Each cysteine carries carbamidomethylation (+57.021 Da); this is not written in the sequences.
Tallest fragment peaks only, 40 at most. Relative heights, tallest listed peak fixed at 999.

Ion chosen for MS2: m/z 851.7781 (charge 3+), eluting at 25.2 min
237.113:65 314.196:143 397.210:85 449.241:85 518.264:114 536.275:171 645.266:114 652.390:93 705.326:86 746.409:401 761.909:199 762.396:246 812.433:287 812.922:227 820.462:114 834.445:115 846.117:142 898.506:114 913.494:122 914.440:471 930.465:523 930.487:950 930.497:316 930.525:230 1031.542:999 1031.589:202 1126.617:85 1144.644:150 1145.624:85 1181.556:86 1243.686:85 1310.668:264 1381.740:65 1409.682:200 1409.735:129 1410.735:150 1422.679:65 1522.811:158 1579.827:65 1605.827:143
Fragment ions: 397.210 int. PGIE | 449.241 y5 | 518.264 y6-H2O | 536.275 y6 | 645.266 b5 | 746.409 y8 | 761.909 b13++ | 812.433 b14++ | 820.462 y17++ | 846.117 precursor-NH3+++ | 898.506 y18++ | 914.440 b7 | 930.487 y10 | 1031.542 y11 | 1126.617 y22++ | 1144.644 y12 | 1243.686 y13 | 1310.668 b11 | 1409.682 b12 | 1522.811 b13 | 1605.827 b14-H2O
Best candidate: DWDDLLRPGIEVITPSPLSSGSAK
Confidence: 0.90
Calculated mass: 2552.3122 Da | Cleavages seen: 11 of 23 | Precursor neutral mass: 2552.312 Da

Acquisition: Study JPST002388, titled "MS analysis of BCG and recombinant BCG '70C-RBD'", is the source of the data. Conditions of this sample: organism: Mycobacterium bovis BCG; medium: Sauton medium; extract: SDS-PAGE gel band, in-gel trypsin digest. Proteolysis: trypsin. The instrument in this experiment was TripleTOF 5600.